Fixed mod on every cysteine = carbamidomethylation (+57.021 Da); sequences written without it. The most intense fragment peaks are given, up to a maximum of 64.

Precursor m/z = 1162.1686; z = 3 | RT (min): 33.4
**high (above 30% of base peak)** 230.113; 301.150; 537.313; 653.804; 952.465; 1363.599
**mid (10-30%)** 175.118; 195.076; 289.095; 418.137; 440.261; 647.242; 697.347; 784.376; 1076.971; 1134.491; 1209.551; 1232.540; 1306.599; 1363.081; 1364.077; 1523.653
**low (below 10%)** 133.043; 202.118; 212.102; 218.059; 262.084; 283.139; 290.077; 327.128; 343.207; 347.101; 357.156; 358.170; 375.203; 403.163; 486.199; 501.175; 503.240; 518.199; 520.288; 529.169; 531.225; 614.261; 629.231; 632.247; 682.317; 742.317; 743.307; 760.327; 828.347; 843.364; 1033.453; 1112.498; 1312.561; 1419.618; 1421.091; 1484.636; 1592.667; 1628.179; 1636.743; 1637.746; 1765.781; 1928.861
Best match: TQAGCEITCPVN(+0.98)SHYELCGPPCPASCPPPAR, very strong, 98%
Molecular formula: C144H222N42O49S5
Calculated mass: 3483.4774 Da
Mass error: +1.9 ppm
Matched intensity: 82%
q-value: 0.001
Neutral mass: 3483.484 Da
Marked peaks:
- imm C(cam), 133.043
- y1, 175.118
- a2, 202.118
- b2-18, 212.102
- internal-GC, 218.059
- b2, 230.113
- internal-TC, 262.084
- b3-18, 283.139
- internal-AGC, 289.095
- internal-CE, 290.077
- b3, 301.150
- y3, 343.207
- internal-GCE, 347.101
- internal-CPV, 357.156
- b4, 358.170
- internal-CEI, 403.163
- internal-AGCE, 418.137
- y4, 440.261
- b5-17, 501.175
- b5, 518.199
- y5-17, 520.288
- y5, 537.313
- b6-18, 629.231
- b6, 647.242
- y12^2, 653.804
- y13^2, 682.317
- y6, 697.347
- b7-18, 742.317
- b7-17, 743.307
- b7, 760.327
- y7, 784.376
- b8-18, 843.364
- y9, 952.465
- y18^2, 1033.453
- y19^2, 1076.971
- y10, 1112.498
- y20^2, 1134.491
- y11, 1209.551
- y22^2, 1232.540
- y12, 1306.599
- y23^2, 1312.561
- y24^2, 1363.081
- y25^2, 1419.618
- y14, 1523.653
- y28^2, 1592.667
- y29^2, 1628.179
- y15, 1636.743
- y15 13C, 1637.746
- y16, 1765.781
- y17, 1928.861

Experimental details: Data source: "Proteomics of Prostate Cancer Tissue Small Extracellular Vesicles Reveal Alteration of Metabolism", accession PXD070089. The sample analysed here came from Mus musculus. Experimental condition: material: prostate tissue small extracellular vesicles; extract: ultracentrifugation with iodixanol density cushion. Proteolysis: trypsin. For these measurements the instrument was Q Exactive HF and fragmentation was done by HCD.